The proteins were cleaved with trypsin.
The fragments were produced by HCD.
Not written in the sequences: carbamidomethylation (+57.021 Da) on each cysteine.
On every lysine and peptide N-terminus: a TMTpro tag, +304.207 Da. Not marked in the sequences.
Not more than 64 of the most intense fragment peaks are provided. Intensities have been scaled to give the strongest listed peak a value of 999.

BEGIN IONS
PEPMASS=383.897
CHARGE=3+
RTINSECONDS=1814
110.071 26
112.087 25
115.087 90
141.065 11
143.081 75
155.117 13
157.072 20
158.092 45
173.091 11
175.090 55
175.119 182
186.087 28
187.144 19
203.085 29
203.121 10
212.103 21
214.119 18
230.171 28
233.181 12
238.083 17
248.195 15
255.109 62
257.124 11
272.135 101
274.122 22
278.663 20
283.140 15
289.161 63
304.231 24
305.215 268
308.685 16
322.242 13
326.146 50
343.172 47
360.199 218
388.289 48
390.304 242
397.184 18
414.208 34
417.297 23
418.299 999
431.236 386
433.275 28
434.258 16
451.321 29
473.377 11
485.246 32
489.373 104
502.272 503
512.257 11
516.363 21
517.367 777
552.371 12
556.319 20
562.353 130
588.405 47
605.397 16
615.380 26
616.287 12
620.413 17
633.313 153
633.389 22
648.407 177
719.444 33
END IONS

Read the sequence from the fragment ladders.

The 3+ precursor at m/z 383.897 corresponds to a neutral mass of 1148.669 Da.

Reading the y ions from the C-terminus, with water plus a proton (19.018) as the start:
y1 175.119: +156.101 = R
y2 289.161: +114.042 = N
y3 360.199: +71.038 = A
y4 431.236: +71.037 = A
y5 502.272: +71.036 = A
y6 633.313: +131.041 = M
MH+ - last y ion: 516.36 = tentatively L/I + V, after taking off the terminal +304.21, order unknown

b series, read from the N-terminus, starting from a proton (1.007):
b1 418.299: +417.292 = L/I with the terminal +304.21
b2 517.367: +99.068 = V
b3 648.407: +131.040 = M
b4 719.444: +71.037 = A

Match: LVMAAANR, calculated mass 1148.666 Da. Telling L from I takes more than these masses.

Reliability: 99%
Peak labels: 175.119 is y1, 289.161 is y2, 360.199 is y3, 431.236 is y4, 502.272 is y5, 633.313 is y6, 418.299 is b1, 517.367 is b2, 648.407 is b3, 719.444 is b4, 158.092 is y1-NH3, 272.135 is y2-NH3, 343.172 is y3-NH3, 414.208 is y4-NH3, 485.246 is y5-NH3, 616.287 is y6-NH3, 390.304 is a1, 489.373 is a2, 620.413 is a3, 115.087 is int(AA-CO), 143.081 is int(AA), 175.090 is int(MA-CO), 186.087 is int(AN), 203.085 is int(MA), 214.119 is int(AAA), 257.124 is int(AAN), 274.122 is int(MAA), 112.087 is imm(R-NH3), 305.215 is tag ion